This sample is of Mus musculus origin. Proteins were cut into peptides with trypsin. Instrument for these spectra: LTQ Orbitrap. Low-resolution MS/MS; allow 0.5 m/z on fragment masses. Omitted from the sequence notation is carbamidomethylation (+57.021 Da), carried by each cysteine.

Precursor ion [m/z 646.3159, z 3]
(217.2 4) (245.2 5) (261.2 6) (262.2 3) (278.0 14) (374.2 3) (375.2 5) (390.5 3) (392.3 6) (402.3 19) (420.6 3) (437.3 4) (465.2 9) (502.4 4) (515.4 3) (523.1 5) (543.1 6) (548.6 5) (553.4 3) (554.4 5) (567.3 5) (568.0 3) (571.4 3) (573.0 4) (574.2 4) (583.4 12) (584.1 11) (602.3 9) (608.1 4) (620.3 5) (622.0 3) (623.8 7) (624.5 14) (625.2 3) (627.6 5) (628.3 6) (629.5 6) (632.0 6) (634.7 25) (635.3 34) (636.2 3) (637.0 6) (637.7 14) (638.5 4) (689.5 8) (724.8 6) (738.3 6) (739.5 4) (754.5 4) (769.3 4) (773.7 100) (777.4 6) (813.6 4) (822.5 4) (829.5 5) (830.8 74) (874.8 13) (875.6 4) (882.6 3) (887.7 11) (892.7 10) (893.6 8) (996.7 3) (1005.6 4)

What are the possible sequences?
YNNPAMLHNIDQEMLK(+6.02)
Reliability: 99%

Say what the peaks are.
773.7 -> y13²⁺, 830.8 -> y14²⁺, 278.0 -> b2, 887.7 -> y15²⁺, 892.7 -> b15²⁺, 689.5 -> y11²⁺, 623.8 -> y10²⁺, 375.2 -> b3-NH3, 567.3 -> y9²⁺, 769.3 -> y6, 882.6 -> y7, 996.7 -> y8

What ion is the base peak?
You are looking at y13²⁺ at m/z 773.7, which corresponds to the last 13 residues (PAMLHNIDQEMLK), charge 2+.

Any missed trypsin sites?
Zero.